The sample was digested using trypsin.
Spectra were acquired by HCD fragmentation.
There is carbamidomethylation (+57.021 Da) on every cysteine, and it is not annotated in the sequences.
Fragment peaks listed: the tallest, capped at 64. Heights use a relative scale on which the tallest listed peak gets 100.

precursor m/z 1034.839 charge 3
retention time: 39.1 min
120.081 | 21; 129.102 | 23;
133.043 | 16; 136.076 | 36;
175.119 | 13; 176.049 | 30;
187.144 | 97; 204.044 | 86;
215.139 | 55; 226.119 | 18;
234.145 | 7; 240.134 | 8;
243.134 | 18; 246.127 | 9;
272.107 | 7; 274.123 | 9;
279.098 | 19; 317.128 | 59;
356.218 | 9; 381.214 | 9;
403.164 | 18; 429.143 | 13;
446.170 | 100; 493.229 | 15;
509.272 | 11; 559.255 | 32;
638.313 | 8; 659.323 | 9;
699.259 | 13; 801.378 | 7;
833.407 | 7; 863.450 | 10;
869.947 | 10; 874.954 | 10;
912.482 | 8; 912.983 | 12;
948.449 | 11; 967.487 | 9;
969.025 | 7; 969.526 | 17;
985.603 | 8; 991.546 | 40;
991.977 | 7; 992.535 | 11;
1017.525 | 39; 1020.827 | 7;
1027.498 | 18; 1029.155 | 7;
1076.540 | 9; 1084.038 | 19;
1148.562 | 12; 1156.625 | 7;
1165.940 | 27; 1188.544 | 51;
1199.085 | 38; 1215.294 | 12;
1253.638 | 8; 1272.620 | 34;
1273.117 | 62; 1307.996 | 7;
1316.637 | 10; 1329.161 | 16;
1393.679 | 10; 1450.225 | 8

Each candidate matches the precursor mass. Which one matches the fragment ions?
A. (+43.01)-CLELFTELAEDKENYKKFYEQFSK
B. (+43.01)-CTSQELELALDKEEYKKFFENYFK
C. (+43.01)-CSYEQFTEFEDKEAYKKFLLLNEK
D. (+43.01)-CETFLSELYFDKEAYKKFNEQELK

Pick A, (+43.01)-CLELFTELAEDKENYKKFYEQFSK.

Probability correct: 99%
Interpreted peaks: {"446.170": "b3", "204.044": "b1", "1273.117": "y20++ isotope", "317.128": "b2", "215.139": "internal LE-CO", "1199.085": "y19++", "136.076": "Imm-Y", "1272.620": "y20++", "559.255": "b4", "176.049": "a1", "129.102": "y1-H2O", "120.081": "Imm-F", "1084.038": "y17++", "243.134": "internal LE", "1027.498": "y16++", "133.043": "Imm-C(cam)", "1329.161": "y21++", "1148.562": "y18++", "948.449": "y7", "509.272": "y4", "1393.679": "y22++", "869.947": "y13++", "381.214": "y3", "1076.540": "y8", "356.218": "internal LEL", "638.313": "y5", "1450.225": "y23++", "991.977": "y15++", "1029.155": "parent-NH3+++", "801.378": "y6", "234.145": "y2"}